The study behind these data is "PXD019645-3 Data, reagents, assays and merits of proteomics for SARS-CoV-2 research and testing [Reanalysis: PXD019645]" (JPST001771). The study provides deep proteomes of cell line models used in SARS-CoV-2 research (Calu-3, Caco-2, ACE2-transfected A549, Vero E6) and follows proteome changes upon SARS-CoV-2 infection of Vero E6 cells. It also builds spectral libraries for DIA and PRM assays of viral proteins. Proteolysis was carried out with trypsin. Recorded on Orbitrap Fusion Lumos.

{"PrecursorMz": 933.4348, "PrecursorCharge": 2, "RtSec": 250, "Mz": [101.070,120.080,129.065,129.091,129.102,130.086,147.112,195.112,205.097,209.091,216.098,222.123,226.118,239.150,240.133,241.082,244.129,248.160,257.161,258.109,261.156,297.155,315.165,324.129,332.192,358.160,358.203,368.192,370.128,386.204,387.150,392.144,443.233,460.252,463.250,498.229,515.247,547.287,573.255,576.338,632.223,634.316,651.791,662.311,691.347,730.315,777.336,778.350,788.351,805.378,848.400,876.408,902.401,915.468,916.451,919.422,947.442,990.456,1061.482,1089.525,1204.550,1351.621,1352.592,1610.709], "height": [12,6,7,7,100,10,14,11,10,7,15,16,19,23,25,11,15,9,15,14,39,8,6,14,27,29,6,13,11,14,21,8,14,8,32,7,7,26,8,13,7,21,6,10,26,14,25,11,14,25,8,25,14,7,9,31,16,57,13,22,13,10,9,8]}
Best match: KQEEFDVANNGSSQANK (near certain)
Modifications: none
Formula: C76H120N24O31
Calculated monoisotopic mass: 1864.8551 Da
Mass error: -0.0 ppm
Bonds covered: 15 of 16
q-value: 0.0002
Measured neutral mass: 1864.855 Da
Peaks accounted for:
101.070  imm. Q
120.080  imm. F
129.102  y(1)-H2O
130.086  y(1)-NH3
147.112  y(1)
216.098  int(SQ)
239.150  b(2)-H2O
240.133  b(2)-NH3
244.129  y(2)-NH3
257.161  b(2)
258.109  int(QE)
261.156  y(2)
315.165  y(3)-NH3
332.192  y(3)
358.203  a(3)
368.192  b(3)-H2O
386.204  b(3)
387.150  int(QEE)
392.144  int(EFD)
460.252  y(4)
515.247  b(4)
547.287  y(5)
634.316  y(6)
651.791  b(12)-NH3 2+
662.311  b(5)
691.347  y(7)
777.336  b(6)
788.351  y(8)-NH3
805.378  y(8)
876.408  b(7)
902.401  y(9)-NH3
919.422  y(9)
947.442  b(8)
990.456  y(10)
1061.482  b(9)
1089.525  y(11)
1204.550  y(12)
1351.621  y(13)